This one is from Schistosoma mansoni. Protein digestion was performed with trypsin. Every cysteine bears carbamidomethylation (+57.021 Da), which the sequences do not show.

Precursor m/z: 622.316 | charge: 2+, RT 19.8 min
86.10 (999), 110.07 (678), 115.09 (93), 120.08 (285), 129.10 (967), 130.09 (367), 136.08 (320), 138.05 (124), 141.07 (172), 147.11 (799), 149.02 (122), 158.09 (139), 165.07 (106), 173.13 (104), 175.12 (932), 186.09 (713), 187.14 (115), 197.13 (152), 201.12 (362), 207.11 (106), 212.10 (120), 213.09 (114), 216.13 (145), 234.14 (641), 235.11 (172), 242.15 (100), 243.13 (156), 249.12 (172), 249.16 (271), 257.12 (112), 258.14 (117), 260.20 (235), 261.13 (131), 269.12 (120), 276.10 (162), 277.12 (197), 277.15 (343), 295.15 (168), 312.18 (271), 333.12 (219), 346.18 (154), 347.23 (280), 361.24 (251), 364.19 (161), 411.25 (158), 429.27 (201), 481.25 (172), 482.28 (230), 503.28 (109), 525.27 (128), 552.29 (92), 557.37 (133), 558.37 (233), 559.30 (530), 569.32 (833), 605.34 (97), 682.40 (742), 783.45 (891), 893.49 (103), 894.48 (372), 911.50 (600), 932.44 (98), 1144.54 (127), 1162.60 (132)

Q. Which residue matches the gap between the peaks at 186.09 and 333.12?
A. It works out to 147.03, which fits methionine (M) with oxidation (residue mass 147.04).

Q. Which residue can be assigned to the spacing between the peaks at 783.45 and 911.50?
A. The gap comes to 128.05. The residue that fits is glutamine (Q), residue mass 128.06.

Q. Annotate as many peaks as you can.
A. immonium L/I at 86.10 | y1 at 175.12 | y7 at 783.45 | y5 at 569.32 | y6 at 682.40 | b3 at 186.09 | immonium H at 110.07 | y8 at 911.50 | y8-NH3 at 894.48 | internal IS at 201.12 | y2 at 312.18 | y4 at 482.28 | b4 at 333.12 | y2-NH3 at 295.15 | internal M(ox)Q at 276.10 | y3 at 411.25 | a3 at 158.09 | b4-CH4SO at 269.12 | internal SAV at 258.14 | internal IS-CO at 173.13 | y8-H2O at 893.49 | b10 at 932.44 | y5-NH3 at 552.29

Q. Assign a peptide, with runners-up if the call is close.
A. GGAM(ox)QTISAVHR - 99%